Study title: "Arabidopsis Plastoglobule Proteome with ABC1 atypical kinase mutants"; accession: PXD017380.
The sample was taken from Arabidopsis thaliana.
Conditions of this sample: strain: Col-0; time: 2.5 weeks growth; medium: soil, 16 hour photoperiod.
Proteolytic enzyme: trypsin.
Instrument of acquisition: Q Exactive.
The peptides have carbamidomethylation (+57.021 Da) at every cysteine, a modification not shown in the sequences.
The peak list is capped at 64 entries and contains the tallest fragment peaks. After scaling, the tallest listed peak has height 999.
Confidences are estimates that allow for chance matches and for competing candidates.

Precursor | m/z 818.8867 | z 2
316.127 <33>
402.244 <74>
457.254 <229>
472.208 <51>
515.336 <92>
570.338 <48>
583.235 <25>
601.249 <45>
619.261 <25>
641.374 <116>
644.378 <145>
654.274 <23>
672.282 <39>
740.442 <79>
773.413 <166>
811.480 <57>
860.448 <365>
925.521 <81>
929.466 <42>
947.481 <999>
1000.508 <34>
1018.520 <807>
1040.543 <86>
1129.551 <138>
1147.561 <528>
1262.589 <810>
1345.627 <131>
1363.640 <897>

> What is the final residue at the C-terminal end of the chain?
Arginine, R.

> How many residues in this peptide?
15 residues in total.

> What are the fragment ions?
947.481 -> y8 | 1363.640 -> y12 | 1262.589 -> y11 | 1018.520 -> y9 | 1147.561 -> y10 | 860.448 -> y7 | 773.413 -> y6 | 644.378 -> y5 | 1129.551 -> y10-H2O | 1345.627 -> y12-H2O | 515.336 -> y4 | 402.244 -> y3 | 472.208 -> b5-H2O | 601.249 -> b6-H2O | 929.466 -> y8-H2O | 672.282 -> b7-H2O | 1000.508 -> y9-H2O | 619.261 -> b6

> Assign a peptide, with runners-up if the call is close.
{"SSVTDEASSEELQVR": 0.99}

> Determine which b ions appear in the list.
b6.